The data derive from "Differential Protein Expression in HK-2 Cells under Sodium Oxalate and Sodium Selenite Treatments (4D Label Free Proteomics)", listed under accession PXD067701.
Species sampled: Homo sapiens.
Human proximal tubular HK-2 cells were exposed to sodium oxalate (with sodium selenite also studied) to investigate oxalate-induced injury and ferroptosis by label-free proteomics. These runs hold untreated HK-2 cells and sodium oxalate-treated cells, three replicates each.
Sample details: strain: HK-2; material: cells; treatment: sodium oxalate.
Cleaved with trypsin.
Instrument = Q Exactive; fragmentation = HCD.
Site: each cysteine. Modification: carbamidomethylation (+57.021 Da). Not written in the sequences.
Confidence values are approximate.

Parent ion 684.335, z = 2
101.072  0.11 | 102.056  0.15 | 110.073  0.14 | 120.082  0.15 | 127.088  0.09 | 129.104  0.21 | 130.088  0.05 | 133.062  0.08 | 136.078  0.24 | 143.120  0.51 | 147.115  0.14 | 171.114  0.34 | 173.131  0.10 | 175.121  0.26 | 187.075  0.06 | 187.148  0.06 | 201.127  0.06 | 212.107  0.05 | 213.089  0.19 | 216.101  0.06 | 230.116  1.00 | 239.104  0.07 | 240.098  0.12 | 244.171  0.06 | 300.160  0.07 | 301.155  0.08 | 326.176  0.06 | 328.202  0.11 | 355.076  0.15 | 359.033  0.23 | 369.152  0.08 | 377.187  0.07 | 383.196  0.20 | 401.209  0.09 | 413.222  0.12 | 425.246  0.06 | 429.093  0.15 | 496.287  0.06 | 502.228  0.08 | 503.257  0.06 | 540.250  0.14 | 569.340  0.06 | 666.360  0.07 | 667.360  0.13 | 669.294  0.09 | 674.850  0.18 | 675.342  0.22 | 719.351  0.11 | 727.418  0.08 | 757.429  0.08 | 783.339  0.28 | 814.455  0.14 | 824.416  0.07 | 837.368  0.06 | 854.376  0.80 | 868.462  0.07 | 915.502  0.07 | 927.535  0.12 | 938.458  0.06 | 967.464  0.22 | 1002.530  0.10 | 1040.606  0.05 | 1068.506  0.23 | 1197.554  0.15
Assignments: 175.121 is y1 +R | 377.187 is y3 +SD | 540.250 is y4 +Y | 669.294 is y5 +E | 783.339 is y6 +N | 854.376 is y7 +A | 967.464 is y8 +I | 1068.506 is y9 +T | 1197.554 is y10 +E | 171.114 is b2 +GI | 300.160 is b3 +E | 401.209 is b4 +T | 383.196 is b4-H2O | 496.287 is b5-H2O | 143.120 is a2 | 102.056 is E immonium | 136.078 is Y immonium
Rank 1: GIETIANEYSDR (near certain)
PTMs: none; Formula: C57H90N16O23; Cleavages seen: 9 of 11; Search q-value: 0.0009; Measured neutral mass: 1366.655 Da